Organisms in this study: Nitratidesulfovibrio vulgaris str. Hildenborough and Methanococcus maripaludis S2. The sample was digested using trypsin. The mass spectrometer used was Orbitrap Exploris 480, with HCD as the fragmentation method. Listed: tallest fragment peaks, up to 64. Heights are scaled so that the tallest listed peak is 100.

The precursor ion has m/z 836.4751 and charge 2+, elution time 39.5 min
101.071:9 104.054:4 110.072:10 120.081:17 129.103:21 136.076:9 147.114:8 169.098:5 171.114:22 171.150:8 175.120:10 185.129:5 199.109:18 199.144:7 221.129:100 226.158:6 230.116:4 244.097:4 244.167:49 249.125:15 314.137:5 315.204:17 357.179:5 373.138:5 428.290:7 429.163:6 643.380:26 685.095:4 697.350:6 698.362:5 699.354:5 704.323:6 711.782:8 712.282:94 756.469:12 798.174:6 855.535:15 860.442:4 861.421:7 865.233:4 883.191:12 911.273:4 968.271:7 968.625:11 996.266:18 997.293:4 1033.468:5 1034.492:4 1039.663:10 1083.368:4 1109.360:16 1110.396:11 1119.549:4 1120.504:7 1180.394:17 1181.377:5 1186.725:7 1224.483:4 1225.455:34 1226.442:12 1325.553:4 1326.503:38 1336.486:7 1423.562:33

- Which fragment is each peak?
  120.081 is immonium F, 129.103 is y_1-H2O, 147.114 is y_1, 171.114 is b_2, 357.179 is b_4, 643.380 is y_7, 704.323 is b_7, 756.469 is y_8, 855.535 is y_9, 968.625 is y_10, 1039.663 is y_11, 1186.725 is y_12

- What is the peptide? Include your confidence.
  {"IGGEEFAIVLPGASALK": "99%"}

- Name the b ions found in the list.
  b2, b4 and b7.